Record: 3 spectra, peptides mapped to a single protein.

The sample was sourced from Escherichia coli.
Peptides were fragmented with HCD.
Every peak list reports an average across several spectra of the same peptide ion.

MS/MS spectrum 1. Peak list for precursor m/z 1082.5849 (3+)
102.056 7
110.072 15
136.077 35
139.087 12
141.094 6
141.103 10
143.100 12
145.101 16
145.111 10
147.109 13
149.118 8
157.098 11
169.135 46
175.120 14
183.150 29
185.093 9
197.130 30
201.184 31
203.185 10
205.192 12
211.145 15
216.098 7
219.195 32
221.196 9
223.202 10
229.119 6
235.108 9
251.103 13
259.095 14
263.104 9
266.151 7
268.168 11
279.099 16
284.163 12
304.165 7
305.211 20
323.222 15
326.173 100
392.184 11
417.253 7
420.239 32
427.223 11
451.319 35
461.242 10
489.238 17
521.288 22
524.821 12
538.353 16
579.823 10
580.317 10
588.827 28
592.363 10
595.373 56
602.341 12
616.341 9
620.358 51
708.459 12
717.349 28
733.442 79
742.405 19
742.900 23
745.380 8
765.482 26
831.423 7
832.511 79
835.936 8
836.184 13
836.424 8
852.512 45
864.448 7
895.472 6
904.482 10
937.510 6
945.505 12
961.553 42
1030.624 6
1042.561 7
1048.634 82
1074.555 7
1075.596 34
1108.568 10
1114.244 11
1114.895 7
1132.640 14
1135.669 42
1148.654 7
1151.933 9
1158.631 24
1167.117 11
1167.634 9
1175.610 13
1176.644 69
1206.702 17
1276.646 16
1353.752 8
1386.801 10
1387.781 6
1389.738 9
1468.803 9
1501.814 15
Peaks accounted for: 102.056 [E immonium], 136.077 [Y immonium], 157.098 [int. SP-CO], 169.135 [int. PV-CO], 183.150 [int. PI-CO], 185.093 [int. SP], 197.130 [int. PV], 211.145 [int. PI], 216.098 [int. NT], 229.119 [int. VE], 235.108 [int. DF-CO], 251.103 [int. DY-CO], 263.104 [int. DF], 266.151 [int. SPV-H2O], 279.099 [int. DY], 284.163 [int. SPV], 305.211 [cleaved tag], 326.173 [int. PID], 392.184 [int. IDY], 420.239 [b1], 427.223 [int. TPID], 451.319 [y1], 489.238 [int. PIDY], 521.288 [b2], 524.821 [y8^2], 538.353 [y2], 592.363 [a3], 595.373 [y3], 602.341 [b3-H2O], 620.358 [b3], 708.459 [y4], 717.349 [int. PIDYLD], 733.442 [b4], 765.482 [y5], 832.511 [b5], 852.512 [y6], 961.553 [b6], 1030.624 [y8-H2O], 1048.634 [y8], 1075.596 [b7], 1135.669 [y9], 1148.654 [a8], 1158.631 [b8-H2O], 1176.644 [b8], 1206.702 [y10], 1468.803 [y12], 1501.814 [b11]
Call: (itraq8)-DTVLVENTPIDYLDFASPVSGLGSK(itraq8) (0.99)

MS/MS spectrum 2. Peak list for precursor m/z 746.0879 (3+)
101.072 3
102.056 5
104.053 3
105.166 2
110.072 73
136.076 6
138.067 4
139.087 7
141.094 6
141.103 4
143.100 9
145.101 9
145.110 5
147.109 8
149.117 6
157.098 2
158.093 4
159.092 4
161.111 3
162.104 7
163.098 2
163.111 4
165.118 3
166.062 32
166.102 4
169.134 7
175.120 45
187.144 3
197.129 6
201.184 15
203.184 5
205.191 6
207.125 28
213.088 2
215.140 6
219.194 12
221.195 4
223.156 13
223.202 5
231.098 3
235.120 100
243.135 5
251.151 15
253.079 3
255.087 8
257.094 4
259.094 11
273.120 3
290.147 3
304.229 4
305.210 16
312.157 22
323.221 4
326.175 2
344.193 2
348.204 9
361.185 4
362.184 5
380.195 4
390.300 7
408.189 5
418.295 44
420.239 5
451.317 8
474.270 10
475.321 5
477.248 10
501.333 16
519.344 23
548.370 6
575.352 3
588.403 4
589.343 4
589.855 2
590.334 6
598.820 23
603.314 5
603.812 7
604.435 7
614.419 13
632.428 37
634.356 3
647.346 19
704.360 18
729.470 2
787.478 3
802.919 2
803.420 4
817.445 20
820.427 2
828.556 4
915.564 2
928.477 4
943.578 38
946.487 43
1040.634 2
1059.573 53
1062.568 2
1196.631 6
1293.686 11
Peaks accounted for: 102.056 [E immonium], 110.072 [H immonium], 158.093 [y1-NH3], 169.134 [int. PV-CO], 175.120 [y1], 187.144 [int. TL-CO], 197.129 [int. PV], 207.125 [int. PH-CO], 213.088 [int. DP], 215.140 [int. TL], 223.156 [int. HL-CO], 231.098 [int. TE], 235.120 [int. PH], 243.135 [int. LE], 251.151 [int. HL], 273.120 [y2-NH3], 290.147 [y2], 305.210 [cleaved tag], 312.157 [int. PVD], 348.204 [int. PHL], 361.185 [y3], 362.184 [int. HLE-H2O], 380.195 [int. HLE], 390.300 [a1], 418.295 [b1], 474.270 [y4], 477.248 [int. PHLE], 501.333 [b2-H2O], 519.344 [b2], 590.334 [int. PHLEI], 598.820 [y10^2], 603.314 [y5], 604.435 [a3], 614.419 [b3-H2O], 632.428 [b3], 647.346 [y11^2], 704.360 [y6], 802.919 [y14^2], 803.420 [y14^2 M+1], 817.445 [y7], 828.556 [b5], 928.477 [y8-H2O], 943.578 [b6], 946.487 [y8], 1040.634 [b7], 1059.573 [y9], 1196.631 [y10], 1293.686 [y11]
Call: (itraq8)-ITLPVDPHLEITEIADR (0.99)

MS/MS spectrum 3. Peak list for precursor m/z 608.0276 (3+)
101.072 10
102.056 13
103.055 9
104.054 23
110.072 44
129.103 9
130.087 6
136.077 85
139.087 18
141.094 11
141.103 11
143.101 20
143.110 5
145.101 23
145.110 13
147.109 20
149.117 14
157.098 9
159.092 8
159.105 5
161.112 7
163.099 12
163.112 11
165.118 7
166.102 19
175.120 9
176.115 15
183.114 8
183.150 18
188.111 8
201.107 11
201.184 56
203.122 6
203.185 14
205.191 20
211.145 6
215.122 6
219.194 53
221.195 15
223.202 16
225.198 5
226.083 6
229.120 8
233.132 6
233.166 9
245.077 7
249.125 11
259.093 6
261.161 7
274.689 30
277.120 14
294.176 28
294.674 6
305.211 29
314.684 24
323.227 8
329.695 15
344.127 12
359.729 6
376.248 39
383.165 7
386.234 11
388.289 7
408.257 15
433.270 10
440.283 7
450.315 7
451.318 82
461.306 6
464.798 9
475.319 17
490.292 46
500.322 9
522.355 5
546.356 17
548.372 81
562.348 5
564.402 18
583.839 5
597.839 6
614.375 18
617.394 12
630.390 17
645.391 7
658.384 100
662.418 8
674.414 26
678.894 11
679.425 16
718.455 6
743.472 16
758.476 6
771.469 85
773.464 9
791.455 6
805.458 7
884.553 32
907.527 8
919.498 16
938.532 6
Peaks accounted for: 102.056 [E immonium], 274.689 [y2^2], 305.211 [cleaved tag], 376.248 [b1], 433.270 [b2], 451.318 [y1], 490.292 [b3], 548.372 [y2], 630.390 [a5], 645.391 [y3-NH3], 658.384 [b5], 662.418 [y3], 743.472 [a6], 771.469 [b6], 791.455 [y4], 884.553 [b7], 938.532 [y5]
Call: (itraq8)-AGGPALLFENPK(itraq8) (0.99)

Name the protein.
3-octaprenyl-4-hydroxybenzoate carboxy-lyase (ubiD, P0AAB4).

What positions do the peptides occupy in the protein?
ITLPVDPHLEITEIADR (25-41), AGGPALLFENPK (45-56), DTVLVENTPIDYLDFASPVSGLGSK (426-450).

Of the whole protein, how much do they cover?
54 out of 497 residues (11%).